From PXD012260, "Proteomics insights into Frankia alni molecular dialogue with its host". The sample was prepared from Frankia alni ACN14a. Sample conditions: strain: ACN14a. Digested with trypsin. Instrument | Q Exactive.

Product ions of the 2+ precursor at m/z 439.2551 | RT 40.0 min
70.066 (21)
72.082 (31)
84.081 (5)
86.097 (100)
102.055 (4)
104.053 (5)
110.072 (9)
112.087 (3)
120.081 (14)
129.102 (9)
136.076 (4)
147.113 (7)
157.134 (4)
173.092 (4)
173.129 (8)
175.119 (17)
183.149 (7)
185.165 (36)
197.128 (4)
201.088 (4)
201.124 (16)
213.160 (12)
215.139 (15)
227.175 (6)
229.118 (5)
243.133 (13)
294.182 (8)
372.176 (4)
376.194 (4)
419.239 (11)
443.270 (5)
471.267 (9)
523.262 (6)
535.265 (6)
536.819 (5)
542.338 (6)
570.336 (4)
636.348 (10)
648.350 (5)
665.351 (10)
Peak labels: imm(V) (72.082) | imm(K-17) (84.081) | imm(L/I) (86.097) | imm(E) (102.055) | imm(F) (120.081) | y1-18 (129.102) | y1 (147.113) | a2 (185.165) | b2 (213.160) | int. IE-28 (215.139) | int. IE (243.133) | y2 (294.182) | int. IEE (372.176) | y5 (665.351)
Rank 1: IVIEEFK
Assignment confidence: 90%
Mods: none
Chemical formula: C42H68N8O12
Theoretical neutral mass: 876.4957 Da
Precursor mass error: -0.0 ppm
Bonds covered: 3 of 6
Source protein: Type I restriction enzyme endonuclease subunit (FRAAL4994, Q0RFV5)
Taxon: Frankia alni
Measured neutral mass: 876.496 Da
Residues whose order the peaks leave open: I1-V2, I3-E5